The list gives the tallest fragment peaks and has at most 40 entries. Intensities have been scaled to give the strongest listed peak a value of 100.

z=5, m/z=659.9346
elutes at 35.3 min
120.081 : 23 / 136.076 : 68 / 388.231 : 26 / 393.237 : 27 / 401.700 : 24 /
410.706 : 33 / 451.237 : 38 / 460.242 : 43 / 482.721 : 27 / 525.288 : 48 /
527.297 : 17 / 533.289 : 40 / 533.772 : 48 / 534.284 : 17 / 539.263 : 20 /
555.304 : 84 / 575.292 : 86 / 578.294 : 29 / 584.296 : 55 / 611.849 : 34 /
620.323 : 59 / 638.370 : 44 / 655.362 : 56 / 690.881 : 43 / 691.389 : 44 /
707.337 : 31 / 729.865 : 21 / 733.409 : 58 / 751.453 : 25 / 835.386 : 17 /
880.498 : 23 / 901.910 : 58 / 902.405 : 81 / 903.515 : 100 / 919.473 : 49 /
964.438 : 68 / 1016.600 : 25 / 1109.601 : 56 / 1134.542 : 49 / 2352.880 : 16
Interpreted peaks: y4 388.231, y5 525.288, y6 638.370, y7 751.453, y8 880.498, y11 1109.601, y11^2 555.304, y12^2 611.849, y13^2 655.362, y14^2 690.881, b3 393.237, b7^2 410.706, b8 919.473, b8^2 460.242, b9^2 533.772, b10^2 584.296, b12^2 729.865, b16^2 901.910, b2-NH3^2 120.081, b7-H2O^2 401.700, b8-H2O^2 451.237, b10-H2O^2 575.292, b15-H2O^2 835.386, Imm-Y 136.076, b16^2+i 902.405
Assignment: RVHPDNTVFTYQGDGDLASIGTAEIIHAAAR
Confidence: 0.99
Elemental formula: C143H223N43O47 | Theoretical neutral mass: 3294.6382 Da | Precursor error: -0.5 ppm | Matched intensity: 65% | Bond coverage: 16 of 30 | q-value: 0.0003 | Observed mass: 3294.637 Da

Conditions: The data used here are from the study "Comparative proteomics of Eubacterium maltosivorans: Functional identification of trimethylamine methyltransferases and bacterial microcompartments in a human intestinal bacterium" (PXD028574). Species of origin: Eubacterium maltosivorans. Conditions of this sample: material: cells; medium: basal medium with 2.5 g/L peptone and 2.5 g/L yeast extract; treatment: carnitine; dose: 20 mM; time: late exponential phase. The proteins had been digested by trypsin. Recorded with HCD fragmentation (instrument: Orbitrap Exploris 480).